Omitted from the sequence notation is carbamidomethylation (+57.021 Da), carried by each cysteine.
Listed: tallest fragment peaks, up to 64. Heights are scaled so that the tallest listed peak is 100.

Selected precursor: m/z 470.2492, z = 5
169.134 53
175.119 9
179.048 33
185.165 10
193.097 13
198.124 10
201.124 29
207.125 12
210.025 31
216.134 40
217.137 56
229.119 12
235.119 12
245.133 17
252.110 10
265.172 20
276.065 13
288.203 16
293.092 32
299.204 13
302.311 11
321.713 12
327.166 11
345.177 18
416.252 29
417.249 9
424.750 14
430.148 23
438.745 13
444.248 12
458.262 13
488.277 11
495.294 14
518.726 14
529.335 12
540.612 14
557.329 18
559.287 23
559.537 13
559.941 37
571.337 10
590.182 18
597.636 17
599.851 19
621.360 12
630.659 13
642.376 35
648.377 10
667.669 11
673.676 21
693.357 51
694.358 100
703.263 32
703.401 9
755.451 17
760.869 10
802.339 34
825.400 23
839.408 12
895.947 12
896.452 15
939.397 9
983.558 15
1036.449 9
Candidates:
1. ISKEVLAGRPLFPHVLCHNC - 0.99
Mods: only the fixed ones
Theoretical neutral mass: 2346.2089 Da
Precursor error: +0.3 ppm
Share of listed intensity explained: 36%
From protein: Heterogeneous nuclear ribonucleoprotein U (HNRNPU, Q00839)
Location: 434-453
Species: Homo sapiens
Precursor neutral mass: 2346.210 Da
Stretches of unproven order: I1-S2, A7-F12
Peak identities: y1 179.048, y2 293.092, y3 430.148, y4 590.182, y5 703.263, y6 802.339, y7 939.397, y8 1036.449, y8^2 518.726, y14^2 839.408, y14^3 559.941, y15^2 895.947, y15^3 597.636, y16^3 630.659, y17^3 673.676, b2 201.124, b4 458.262, b5 557.329, y2-NH3 276.065, a5 529.335, internal-SKE-H2O 327.166, internal-SKE 345.177, internal-SKEV 444.248, y15^2 iso1 896.452

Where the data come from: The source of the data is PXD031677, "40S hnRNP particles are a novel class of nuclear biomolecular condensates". The sample was obtained from Homo sapiens. The study purifies native 40S hnRNP particles from human cells and defines their protein composition by label-free quantitative mass spectrometry. It also analyses the hnRNP C-3xFLAG interactome by immunoprecipitation with and without RNase A treatment. The proteins were cleaved with trypsin.